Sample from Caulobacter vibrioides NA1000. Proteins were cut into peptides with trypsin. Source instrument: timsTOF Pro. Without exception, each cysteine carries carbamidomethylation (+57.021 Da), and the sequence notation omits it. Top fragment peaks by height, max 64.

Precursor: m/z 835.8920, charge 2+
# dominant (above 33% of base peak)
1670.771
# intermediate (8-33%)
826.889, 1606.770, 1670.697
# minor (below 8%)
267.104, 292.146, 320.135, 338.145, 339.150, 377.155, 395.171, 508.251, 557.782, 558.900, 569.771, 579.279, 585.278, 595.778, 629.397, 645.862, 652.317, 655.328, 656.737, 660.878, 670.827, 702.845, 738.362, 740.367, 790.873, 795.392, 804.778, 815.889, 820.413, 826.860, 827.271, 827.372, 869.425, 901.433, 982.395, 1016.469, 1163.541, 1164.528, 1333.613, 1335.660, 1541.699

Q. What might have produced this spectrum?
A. EHAGLFDVSHM(+15.99)GQAR
Posterior probability: 99%

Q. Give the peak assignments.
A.
267.104: b2+
320.135: b3-H2O+
338.145: b3+
377.155: b4-H2O+
395.171: b4+
508.251: b5+
655.328: b6+
702.845: y13++
826.889: p-H2O++
827.372: p-NH3++
869.425: b8+
901.433: y8+
1016.469: y9+
1163.541: y10+
1333.613: y12+
1541.699: y14+
1670.771: p+

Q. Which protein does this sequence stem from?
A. aminomethyltransferase (gcvT, A0A0H3CD57), residues 52 to 66.

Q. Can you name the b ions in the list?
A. b2, b3, b4, b5, b6 and b8.